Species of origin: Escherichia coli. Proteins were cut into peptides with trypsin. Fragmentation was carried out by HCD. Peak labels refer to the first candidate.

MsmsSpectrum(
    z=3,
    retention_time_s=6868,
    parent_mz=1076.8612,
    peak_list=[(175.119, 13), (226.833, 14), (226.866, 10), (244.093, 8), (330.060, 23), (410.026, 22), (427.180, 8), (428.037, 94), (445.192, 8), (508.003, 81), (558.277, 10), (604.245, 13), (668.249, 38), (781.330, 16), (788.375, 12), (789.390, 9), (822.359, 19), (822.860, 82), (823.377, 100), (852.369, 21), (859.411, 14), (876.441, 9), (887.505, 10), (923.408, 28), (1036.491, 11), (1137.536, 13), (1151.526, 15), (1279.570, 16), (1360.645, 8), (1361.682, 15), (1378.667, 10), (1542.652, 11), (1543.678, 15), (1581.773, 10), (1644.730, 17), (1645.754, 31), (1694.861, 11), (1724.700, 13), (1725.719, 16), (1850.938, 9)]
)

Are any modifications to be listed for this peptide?
Yes. Modification entry: oxidation on M27 and carbamidomethylation on C28.

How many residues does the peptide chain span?
Its length is 29 residues.

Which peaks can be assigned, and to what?
m/z 175.12: y1
m/z 427.18: b4-H2O
m/z 445.19: b4
m/z 558.28: b5
m/z 668.25: y5
m/z 781.33: y6
m/z 788.38: y7-CH4SO
m/z 852.37: y7
m/z 859.41: y8-CH4SO
m/z 876.44: b16++
m/z 923.41: y8
m/z 1036.49: y9
m/z 1151.53: y10
m/z 1279.57: y11
m/z 1360.65: y12-H2O
m/z 1378.67: y12
m/z 1581.77: b14
m/z 1694.86: b15
m/z 1850.94: b17

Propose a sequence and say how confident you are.
DDTILVSIMHVNNEIGVVQDIAAIGEM(ox)C(cam)R
Confidence in the match: near certain

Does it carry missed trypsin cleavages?
No missed cleavages.